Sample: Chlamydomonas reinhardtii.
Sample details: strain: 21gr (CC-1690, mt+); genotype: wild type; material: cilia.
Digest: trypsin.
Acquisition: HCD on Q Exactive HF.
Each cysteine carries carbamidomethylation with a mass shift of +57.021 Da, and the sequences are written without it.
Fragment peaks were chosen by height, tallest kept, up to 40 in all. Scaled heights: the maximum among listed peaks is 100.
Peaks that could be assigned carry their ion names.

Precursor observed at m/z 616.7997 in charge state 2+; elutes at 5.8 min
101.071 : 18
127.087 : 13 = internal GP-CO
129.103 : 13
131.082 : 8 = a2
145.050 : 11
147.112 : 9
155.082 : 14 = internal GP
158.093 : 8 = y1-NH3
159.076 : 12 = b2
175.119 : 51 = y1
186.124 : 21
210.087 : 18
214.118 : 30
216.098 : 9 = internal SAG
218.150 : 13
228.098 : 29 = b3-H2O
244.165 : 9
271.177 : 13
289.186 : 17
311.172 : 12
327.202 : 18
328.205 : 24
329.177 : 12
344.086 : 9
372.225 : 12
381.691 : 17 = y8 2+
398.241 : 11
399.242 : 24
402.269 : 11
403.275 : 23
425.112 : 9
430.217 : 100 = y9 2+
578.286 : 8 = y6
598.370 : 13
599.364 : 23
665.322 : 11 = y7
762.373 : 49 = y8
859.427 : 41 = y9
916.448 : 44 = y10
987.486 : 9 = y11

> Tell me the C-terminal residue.
Arginine, written R.

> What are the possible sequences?
ASSAGPPSGSATSR
Estimated probability: 99%

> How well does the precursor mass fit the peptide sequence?
Calculated m/z: 616.7969; error: +4.5 ppm.

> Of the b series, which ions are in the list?
b2.

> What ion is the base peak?
m/z: 430.217 | Ion: y9 2+ | Description: the last 9 residues (PPSGSATSR), charge 2+